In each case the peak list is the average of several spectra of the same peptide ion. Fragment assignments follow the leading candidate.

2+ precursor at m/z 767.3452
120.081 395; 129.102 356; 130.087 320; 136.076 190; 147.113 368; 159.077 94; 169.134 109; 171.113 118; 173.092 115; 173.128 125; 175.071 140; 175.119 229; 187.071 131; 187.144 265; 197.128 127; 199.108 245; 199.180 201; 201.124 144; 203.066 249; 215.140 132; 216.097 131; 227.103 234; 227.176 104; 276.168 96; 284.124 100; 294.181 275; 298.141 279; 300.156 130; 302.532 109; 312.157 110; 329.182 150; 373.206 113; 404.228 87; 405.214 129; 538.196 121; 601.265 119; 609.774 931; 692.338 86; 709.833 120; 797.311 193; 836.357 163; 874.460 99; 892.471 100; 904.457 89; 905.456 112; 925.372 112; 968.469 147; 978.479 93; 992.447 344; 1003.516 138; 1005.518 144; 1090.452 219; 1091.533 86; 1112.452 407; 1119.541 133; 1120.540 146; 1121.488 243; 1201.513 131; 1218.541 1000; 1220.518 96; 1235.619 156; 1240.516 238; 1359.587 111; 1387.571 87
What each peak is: 120.081 imm. F; 129.102 y1-H2O; 130.087 y1-NH3; 136.076 imm. Y; 147.113 y1; 159.077 internal EG-CO; 173.128 internal SL-CO; 175.071 a2; 187.071 internal EG; 199.108 internal PE-CO; 201.124 internal SL; 203.066 b2; 227.103 internal PE; 276.168 y2-H2O; 284.124 internal PEG; 294.181 y2; 298.141 b3-H2O; 404.228 y3-H2O; 405.214 y3-NH3; 601.265 y10-NH3++; 609.774 y10++; 709.833 y12++; 836.357 y6; 992.447 y8; 1112.452 b10; 1121.488 y9; 1201.513 y10-NH3; 1218.541 y10; 1240.516 b11; 1359.587 a12; 1387.571 b12
Candidates:
1. DSLPEGVYNDQFK + a sodium ion in place of a proton (+21.982 Da) (site open) (confidence 0.99)
Species: Escherichia coli

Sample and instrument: This one is from Escherichia coli. MS2 fragmentation method: HCD.